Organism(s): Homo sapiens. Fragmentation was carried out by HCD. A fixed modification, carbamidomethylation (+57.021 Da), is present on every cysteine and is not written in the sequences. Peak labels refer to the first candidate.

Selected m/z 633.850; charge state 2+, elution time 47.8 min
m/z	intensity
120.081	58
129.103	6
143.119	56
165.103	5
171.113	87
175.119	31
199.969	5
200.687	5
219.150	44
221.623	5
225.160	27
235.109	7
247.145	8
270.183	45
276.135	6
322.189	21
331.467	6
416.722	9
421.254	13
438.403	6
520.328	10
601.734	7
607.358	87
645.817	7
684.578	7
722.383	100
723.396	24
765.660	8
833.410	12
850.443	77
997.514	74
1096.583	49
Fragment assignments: imm F 120.081 | a2 143.119 | b2 171.113 | y1 175.119 | internal VF-CO 219.150 | internal VF 247.145 | b3 270.183 | internal FQ 276.135 | y2 322.189 | y7-H2O++ 416.722 | y3 421.254 | y4 520.328 | y5 607.358 | y6 722.383 | y7-NH3 833.410 | y7 850.443 | y8 997.514 | y9 1096.583
Best match: AVVFQDSVVFR [0.99]
Formula: C59H91N15O16
Explained intensity: 87%
Backbone bonds with an ion: 9 of 10
From protein: Protein-arginine deiminase type-4 (PADI4, Q9UM07)
Measured neutral mass: 1265.685 Da
Order taken from the database: A1-V2